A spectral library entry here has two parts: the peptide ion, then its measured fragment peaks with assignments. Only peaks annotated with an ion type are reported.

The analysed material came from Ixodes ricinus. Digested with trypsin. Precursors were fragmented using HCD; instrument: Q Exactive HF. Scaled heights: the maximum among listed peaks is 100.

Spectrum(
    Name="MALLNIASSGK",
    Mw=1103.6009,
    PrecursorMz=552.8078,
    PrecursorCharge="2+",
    mz=np.array([104.053, 129.103, 147.112, 157.134, 175.090, 185.129, 203.085, 204.133, 228.133, 291.168, 316.169, 412.258, 449.236, 562.320, 676.362, 789.442, 902.525]),
    relInt=np.array([44, 27, 24, 32, 100, 26, 73, 29, 23, 25, 62, 29, 66, 48, 64, 55, 35]),
    ion=["imm(M)", "y1-H2O", "y1", "AL-CO internal", "a2", "AL internal", "b2", "y2", "LN internal", "y3", "b3", "ALLN internal", "y5", "y6", "y7", "y8", "y9"]
)
P(correct): 99%

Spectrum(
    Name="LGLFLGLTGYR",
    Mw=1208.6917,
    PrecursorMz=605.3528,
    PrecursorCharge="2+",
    mz=np.array([120.081, 143.118, 171.112, 284.196, 496.253, 666.356, 779.435, 926.507]),
    relInt=np.array([42, 38, 19, 27, 20, 100, 61, 31]),
    ion=["imm(F)", "a2", "b2", "b3", "y4", "y6", "y7", "y8"]
)
P(correct): 99%

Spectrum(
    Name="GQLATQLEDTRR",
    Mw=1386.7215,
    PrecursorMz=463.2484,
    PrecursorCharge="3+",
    mz=np.array([169.061, 175.119, 186.088, 216.638, 230.115, 395.215, 432.271, 450.732, 509.767, 536.277, 545.286, 601.828, 657.340, 772.394]),
    relInt=np.array([33, 23, 51, 18, 7, 9, 9, 10, 41, 9, 83, 100, 12, 11]),
    ion=["b2-NH3", "y1", "b2", "y3++", "TQ internal", "y6++", "y3", "y7-NH3++", "y8++", "y9-H2O++", "y9++", "y10++", "y11-NH3++", "y6-NH3"]
)
P(correct): 99%